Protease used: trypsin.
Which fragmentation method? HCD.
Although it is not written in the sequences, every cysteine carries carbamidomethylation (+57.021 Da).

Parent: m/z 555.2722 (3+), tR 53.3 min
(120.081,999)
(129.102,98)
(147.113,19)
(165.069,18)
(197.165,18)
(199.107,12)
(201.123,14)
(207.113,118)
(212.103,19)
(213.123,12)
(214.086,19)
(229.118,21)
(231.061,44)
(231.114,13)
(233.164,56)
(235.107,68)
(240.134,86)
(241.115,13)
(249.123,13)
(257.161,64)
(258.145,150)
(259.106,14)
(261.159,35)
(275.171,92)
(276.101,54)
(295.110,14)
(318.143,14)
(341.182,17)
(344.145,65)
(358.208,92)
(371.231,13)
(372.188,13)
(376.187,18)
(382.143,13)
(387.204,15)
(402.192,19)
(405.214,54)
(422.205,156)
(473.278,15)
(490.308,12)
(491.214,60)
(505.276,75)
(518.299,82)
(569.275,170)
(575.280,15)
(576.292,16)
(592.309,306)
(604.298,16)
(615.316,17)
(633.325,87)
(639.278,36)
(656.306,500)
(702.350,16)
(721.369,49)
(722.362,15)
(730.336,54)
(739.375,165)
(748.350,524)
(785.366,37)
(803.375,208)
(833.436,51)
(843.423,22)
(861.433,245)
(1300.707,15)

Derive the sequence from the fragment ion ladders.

Precursor record: m/z 555.2722 | charge 3+ | neutral mass 1662.795 Da.

y ladder as read from the C-terminus, with water plus a proton (19.018) as the base:
y1 147.113: +128.095 = K
y2 275.171: +128.058 = Q
y3 422.205: +147.034 = M(+15.99)
y4 569.275: +147.070 = F
y5 656.306: +87.031 = S
y6 803.375: +147.069 = F
How far from the last y ion to MH+? 860.43 = an unresolved gap

Series: b; read from: N-terminus; start: a proton (1.007):
b2 258.145: +257.138 = a gap that fits E + K, or R + T (order open)
b3 405.214: +147.069 = F
b4 518.299: +113.085 = L/I
b5 633.325: +115.026 = D
b6 748.350: +115.025 = D
b7 861.433: +113.083 = L/I

What the steps support is [257.138 Da]FLDDLFSFM[Oxidation]QK; they leave the rest open. Leu and Ile weigh the same, so both are written L.

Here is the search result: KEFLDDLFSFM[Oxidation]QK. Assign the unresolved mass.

- KE: calculated 257.138, observed 257.138
Calculated mass 1662.796 Da; observed 1662.795 Da.

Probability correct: 99%
Peak identities:
Imm-F	120.081
y1-H2O	129.102
y1	147.113
int LD-CO	201.123
int FS-CO	207.113
int LD	229.118
int DD	231.061
int FL-CO	233.164
int FS	235.107
b2-H2O	240.134
b2-NH3	241.115
y2-H2O	257.161
b2	258.145
int FL	261.159
y2	275.171
int M[Oxidation]Q	276.101
int FM[Oxidation]	295.110
int LDD	344.145
y3-CH4SO	358.208
int FLD	376.187
int SFM[Oxidation]	382.143
b3-H2O	387.204
y6^2	402.192
b3	405.214
y3	422.205
int FLDD	491.214
y4-CH4SO	505.276
b4	518.299
y4	569.275
y5-CH4SO	592.309
b5-H2O	615.316
b5	633.325
y5-NH3	639.278
y5	656.306
b6-H2O	730.336
y6-CH4SO	739.375
b6	748.350
y6-H2O	785.366
y6	803.375
a7	833.436
b7-H2O	843.423
b7	861.433